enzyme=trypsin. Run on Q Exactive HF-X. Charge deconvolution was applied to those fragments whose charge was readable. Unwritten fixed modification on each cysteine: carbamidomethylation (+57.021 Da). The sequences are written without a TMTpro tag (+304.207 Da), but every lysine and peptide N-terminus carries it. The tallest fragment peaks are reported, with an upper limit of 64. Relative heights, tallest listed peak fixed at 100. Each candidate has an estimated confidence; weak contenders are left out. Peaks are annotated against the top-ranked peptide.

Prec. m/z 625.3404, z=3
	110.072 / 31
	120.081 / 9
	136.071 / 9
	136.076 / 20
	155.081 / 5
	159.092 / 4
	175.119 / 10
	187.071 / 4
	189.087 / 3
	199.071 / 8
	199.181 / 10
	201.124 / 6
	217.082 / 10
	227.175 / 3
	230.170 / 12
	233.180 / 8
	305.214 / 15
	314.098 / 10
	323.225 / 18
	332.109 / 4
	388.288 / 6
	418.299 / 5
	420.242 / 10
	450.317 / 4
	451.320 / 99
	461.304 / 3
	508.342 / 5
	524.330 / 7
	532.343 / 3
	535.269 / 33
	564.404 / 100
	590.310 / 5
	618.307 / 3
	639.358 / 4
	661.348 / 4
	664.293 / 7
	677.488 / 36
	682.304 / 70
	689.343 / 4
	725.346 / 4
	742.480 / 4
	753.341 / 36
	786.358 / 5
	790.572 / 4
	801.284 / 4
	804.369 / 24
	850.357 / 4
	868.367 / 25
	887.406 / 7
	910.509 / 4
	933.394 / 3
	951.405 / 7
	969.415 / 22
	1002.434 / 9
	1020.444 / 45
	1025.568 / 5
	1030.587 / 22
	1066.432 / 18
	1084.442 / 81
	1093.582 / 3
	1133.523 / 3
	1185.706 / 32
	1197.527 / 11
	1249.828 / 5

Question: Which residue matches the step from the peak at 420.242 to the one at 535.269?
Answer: A difference of 115.027 is observed; it matches aspartate (D), residue mass 115.027.

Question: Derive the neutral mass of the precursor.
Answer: 1872.999 Da [(m/z − 1.00728) × 3].

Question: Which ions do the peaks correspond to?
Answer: int. AD (187.071); int. DT-CO (189.087); int. DT-H2O (199.071); int. II-CO (199.181); int. DT (217.082); int. II (227.175); whole tag (305.214); int. DTD-H2O (314.098); int. DTD (332.109); b(1)+ (420.242); y(1)+ (451.320); b(2)+ (535.269); y(2)+ (564.404); b(3)-CH4SO+ (618.307); b(3)-H2O+ (664.293); y(3)+ (677.488); b(3)+ (682.304); b(4)-CH4SO+ (689.343); a(4)+ (725.346); b(4)+ (753.341); y(4)+ (790.572); b(5)-CH4SO+ (804.369); b(5)-H2O+ (850.357); b(5)+ (868.367); b(6)-H2O+ (951.405); b(6)+ (969.415); b(7)-CH4SO+ (1020.444); b(7)-H2O+ (1066.432); b(7)+ (1084.442); b(8)-CH4SO+ (1133.523); b(8)+ (1197.527)

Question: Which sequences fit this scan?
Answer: DDM[+15.9949]ADTDIIIK (firm)

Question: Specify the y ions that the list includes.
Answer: y1, y2, y3 and y4.